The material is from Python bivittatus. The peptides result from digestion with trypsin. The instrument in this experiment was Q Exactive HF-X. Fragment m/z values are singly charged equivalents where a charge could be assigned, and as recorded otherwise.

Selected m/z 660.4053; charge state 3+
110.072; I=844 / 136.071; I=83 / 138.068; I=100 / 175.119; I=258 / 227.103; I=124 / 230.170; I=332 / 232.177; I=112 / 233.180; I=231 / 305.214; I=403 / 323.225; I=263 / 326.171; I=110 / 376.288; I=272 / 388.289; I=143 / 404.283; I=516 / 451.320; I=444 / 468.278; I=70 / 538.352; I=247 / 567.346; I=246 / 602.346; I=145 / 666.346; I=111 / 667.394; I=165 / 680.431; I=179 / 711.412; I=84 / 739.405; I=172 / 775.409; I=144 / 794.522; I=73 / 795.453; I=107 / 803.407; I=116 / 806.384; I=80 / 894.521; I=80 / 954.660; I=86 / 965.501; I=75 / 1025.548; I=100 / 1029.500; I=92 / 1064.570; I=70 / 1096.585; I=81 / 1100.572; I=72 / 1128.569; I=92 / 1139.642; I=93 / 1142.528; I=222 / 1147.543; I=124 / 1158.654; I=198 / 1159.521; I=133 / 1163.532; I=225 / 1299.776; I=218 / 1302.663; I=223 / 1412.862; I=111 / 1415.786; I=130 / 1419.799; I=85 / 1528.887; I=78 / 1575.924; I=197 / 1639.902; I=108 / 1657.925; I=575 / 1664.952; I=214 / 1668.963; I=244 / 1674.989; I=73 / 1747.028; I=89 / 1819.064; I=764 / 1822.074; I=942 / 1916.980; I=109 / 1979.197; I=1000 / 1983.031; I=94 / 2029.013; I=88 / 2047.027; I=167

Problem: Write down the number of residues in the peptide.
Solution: A total of 9 residues.

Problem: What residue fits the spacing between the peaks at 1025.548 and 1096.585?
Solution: A residue mass of 71.037, that of alanine (A), matches the observed gap of 71.037.

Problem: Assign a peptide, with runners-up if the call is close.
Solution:
- [TMTpro]-VYISEEAK[TMTpro]K[TMTpro] [99%]

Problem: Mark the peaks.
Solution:
- 305.214: whole tag
- 376.288: a1
- 404.283: b1
- 451.320: y1
- 567.346: b2
- 680.431: b3
- 954.660: y3
- 1025.548: b6
- 1096.585: b7
- 1299.776: y6
- 1412.862: y7
- 1528.887: b8
- 1575.924: y8
- 1979.197: precursor

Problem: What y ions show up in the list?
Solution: y1, y3, y6, y7 and y8.

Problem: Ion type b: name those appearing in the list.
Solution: b1, b2, b3, b6, b7 and b8.

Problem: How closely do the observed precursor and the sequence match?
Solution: Calc. m/z 660.4046, error +1.0 ppm.